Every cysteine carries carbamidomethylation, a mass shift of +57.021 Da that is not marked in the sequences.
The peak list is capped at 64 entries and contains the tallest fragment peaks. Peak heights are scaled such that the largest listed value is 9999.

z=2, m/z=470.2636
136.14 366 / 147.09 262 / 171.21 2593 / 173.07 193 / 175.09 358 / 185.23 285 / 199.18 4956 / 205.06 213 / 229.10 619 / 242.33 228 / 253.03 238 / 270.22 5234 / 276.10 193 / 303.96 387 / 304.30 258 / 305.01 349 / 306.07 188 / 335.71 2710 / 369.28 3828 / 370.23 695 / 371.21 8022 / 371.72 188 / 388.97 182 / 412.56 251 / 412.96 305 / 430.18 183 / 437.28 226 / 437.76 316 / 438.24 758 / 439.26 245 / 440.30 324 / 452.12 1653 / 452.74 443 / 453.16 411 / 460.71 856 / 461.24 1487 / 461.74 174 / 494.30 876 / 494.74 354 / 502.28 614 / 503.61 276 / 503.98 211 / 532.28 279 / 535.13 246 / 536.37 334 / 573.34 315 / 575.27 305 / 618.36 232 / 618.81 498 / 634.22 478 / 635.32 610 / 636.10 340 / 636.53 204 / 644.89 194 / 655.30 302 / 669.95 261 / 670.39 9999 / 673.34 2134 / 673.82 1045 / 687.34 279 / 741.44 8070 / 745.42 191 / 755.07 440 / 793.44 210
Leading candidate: VVAPAPTER
Probability: 99%
Modifications: none | Precursor mass error: -6.3 ppm | Matched intensity: 66% | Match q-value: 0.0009 | Observed mass: 938.513 Da | Stretches of unproven order: P6-T7
Peak labels: {"a2": 171.21, "y1": 175.09, "b2": 199.18, "b3": 270.22, "y2": 304.30, "y6++": 335.71, "y7++": 371.21, "b5": 438.24, "b5 isotope": 439.26, "prec-H2O++": 461.24, "y4": 502.28, "y5": 573.34, "b7-H2O": 618.36, "y6": 670.39, "y7": 741.44}

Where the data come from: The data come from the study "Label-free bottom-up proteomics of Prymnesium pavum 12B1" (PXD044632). The sample was obtained from Prymnesium parvum. Sample conditions: strain: 12B1; material: lyophilized cell pellet; extract: tryptic peptides (urea/SDS lysate). Proteins were proteolysed with trypsin. Peptides were fragmented with CID and the spectra were recorded on Orbitrap Fusion. Fragments were measured at unit resolution, so match them within 0.5 m/z.